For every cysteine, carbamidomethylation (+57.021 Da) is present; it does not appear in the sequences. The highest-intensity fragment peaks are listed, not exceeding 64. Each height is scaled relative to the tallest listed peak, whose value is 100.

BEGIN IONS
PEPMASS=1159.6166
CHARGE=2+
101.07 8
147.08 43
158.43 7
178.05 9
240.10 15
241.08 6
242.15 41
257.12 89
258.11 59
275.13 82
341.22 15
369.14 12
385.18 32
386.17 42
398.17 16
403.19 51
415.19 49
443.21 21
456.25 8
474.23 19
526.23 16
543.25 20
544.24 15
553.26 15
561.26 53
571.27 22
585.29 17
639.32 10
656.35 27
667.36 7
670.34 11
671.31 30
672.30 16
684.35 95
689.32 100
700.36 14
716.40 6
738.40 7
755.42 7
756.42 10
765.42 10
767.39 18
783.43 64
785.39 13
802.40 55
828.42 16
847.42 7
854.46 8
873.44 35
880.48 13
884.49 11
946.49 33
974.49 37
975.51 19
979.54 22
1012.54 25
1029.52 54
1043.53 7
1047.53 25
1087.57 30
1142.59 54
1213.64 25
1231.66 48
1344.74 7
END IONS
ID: GALVDDIVYTIALTAIQSAQQQ (confidence 0.99)
Elemental formula: C102H168N26O35
Cleavages seen: 18 of 21
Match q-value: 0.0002
Species: Escherichia coli
Labelled peaks:
ion	m/z
y1	147.08
y2	275.13
y3	403.19
y4	474.23
y5	561.26
y6	689.32
y7	802.40
y8	873.44
y9	974.49
y10	1087.57
b3	242.15
b4	341.22
b5	456.25
b6	571.27
b7	684.35
b8	783.43
b9	946.49
b10	1047.53
b12	1231.66
b13	1344.74
y2-H2O	257.12
y2-NH3	258.11
y3-H2O	385.18
y3-NH3	386.17
y5-H2O	543.25
y6-H2O	671.31
y6-NH3	672.30
b6-H2O	553.26
b8-H2O	765.42
b10-H2O	1029.52
b12-H2O	1213.64
a2	101.07
internal-QSAQ	415.19
internal-LVDD	443.21

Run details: The biological source of the sample is Escherichia coli. Sample details: strain: chi1488 (minicell-producing); material: minicells (cell poles); extract: anti-GFP pull-down of MS2-GFP-bound RNA, on-bead tryptic digest. Digestion: trypsin. These spectra were measured on Q Exactive Plus. Fragments with a clear isotope pattern were recalculated as singly charged ions.